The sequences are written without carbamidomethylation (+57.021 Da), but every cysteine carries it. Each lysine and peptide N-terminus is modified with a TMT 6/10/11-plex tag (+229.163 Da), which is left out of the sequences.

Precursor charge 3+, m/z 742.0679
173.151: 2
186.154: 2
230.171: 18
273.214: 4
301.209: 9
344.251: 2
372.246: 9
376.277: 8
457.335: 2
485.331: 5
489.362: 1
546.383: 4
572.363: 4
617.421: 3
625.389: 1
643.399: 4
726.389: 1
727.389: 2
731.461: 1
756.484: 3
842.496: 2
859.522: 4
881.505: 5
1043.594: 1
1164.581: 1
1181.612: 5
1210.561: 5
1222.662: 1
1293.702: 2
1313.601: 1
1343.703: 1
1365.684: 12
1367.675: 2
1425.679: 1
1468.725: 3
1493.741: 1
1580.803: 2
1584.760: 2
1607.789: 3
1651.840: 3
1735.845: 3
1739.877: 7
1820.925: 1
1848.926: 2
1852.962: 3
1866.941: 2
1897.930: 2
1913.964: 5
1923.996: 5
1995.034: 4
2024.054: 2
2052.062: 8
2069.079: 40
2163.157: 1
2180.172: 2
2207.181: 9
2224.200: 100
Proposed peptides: unidentified
Measured neutral mass: 2223.182 Da

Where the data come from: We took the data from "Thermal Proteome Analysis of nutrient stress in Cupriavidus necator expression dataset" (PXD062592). Species: Cupriavidus necator H16. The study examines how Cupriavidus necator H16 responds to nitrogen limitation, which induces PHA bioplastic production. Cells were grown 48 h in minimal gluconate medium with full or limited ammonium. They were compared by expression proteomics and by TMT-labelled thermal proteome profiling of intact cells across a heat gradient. The sample: strain: H16; material: cells. Protease for the digest: trypsin. The mass spectrometer was Q Exactive. Fragments with a clear isotope pattern were recalculated as singly charged ions.